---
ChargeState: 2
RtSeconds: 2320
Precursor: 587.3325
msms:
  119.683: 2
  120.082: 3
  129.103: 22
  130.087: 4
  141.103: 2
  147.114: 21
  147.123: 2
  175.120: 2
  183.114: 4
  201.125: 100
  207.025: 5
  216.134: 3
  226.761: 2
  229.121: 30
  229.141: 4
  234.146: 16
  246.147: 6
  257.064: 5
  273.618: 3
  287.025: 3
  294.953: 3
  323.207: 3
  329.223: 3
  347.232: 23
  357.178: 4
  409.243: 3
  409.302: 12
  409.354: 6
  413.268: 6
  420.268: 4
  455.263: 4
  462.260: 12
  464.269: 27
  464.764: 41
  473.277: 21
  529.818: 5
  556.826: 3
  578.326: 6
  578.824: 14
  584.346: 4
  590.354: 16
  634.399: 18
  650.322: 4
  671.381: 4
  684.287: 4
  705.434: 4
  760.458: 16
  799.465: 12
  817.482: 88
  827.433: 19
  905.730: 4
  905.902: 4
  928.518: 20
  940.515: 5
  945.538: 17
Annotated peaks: 147.114 y1 | 234.146 y2 | 347.232 y3 | 462.260 y4 | 590.354 y5 | 760.458 y7 | 817.482 y8 | 409.243 y8^2 | 945.538 y9 | 473.277 y9^2 | 529.818 y10^2 | 229.121 b2 | 357.178 b3 | 827.433 b8 | 940.515 b9 | 129.103 y1-H2O | 130.087 y1-NH3 | 216.134 y2-H2O | 329.223 y3-H2O | 799.465 y8-H2O | 928.518 y9-NH3 | 464.269 y9-H2O^2 | 464.764 y9-NH3^2 | 201.125 a2 | 578.326 parent-H2O^2 | 578.824 parent-NH3^2
Top hit: DLQGGIKDLSK [very high]
PTMs: none
Formula: C50H88N14O18
Theoretical neutral mass: 1172.6401 Da
Matched intensity: 81%
Bonds covered: 9 of 10
Source protein: RalA-binding protein 1 (RALBP1, Q15311)
Protein's organism: Homo sapiens

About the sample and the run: Derived from Homo sapiens. The digestion used trypsin. Acquired with HCD fragmentation.